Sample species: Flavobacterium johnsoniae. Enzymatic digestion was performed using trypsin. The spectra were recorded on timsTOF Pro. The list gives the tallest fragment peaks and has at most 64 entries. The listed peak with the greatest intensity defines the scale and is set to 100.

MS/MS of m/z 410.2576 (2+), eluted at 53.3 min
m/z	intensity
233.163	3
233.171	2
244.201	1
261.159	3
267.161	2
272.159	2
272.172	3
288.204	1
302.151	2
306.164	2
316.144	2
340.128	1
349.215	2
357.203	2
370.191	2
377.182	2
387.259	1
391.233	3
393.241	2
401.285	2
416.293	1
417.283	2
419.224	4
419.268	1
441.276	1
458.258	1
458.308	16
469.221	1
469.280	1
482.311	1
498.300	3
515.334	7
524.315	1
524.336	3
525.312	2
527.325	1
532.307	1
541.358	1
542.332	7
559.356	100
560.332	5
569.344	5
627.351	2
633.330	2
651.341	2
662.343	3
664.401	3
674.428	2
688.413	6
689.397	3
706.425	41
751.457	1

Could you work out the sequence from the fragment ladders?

In neutral form, the 2+ precursor at m/z 410.2576 has a mass of 818.501 Da.

y-ion series, C-terminus onward, starting at 19.018 (water plus a proton):
y2 288.204: +269.186 = a gap that could be L/I + R
y3 401.285: +113.081 = L/I
y4 458.308: +57.023 = G
y5 559.356: +101.048 = T
y6 706.425: +147.069 = F
What remains between the final y ion and the whole peptide (MH+)? 113.08 = L/I

b series read N-terminus first; origin at a proton (1.007):
b2 261.159: +260.152 = a gap that could be F + L/I
b4 419.224: +158.065 = a gap that could be A + S, or G + T
b5 532.307: +113.083 = L/I
Subtract the last b ion from the whole peptide (MH+, less water): 269.19 = a gap that could be L/I + R

These singly charged ions give only part of the sequence: LFTGL(269.186 Da). Any L could be I.

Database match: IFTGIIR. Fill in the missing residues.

Gap 269.186 -> IR (269.185)
Calculated mass 818.501 Da; observed 818.501 Da.

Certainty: firm
Ion assignments: {"a2": 233.16, "b2": 261.16, "int. TGI": 272.16, "y2": 288.20, "a4": 391.23, "y3": 401.29, "b4": 419.22, "y4-NH3": 441.28, "y4": 458.31, "b5": 532.31, "y5-NH3": 542.33, "y5": 559.36, "y6-H2O": 688.41, "y6-NH3": 689.40, "y6": 706.43}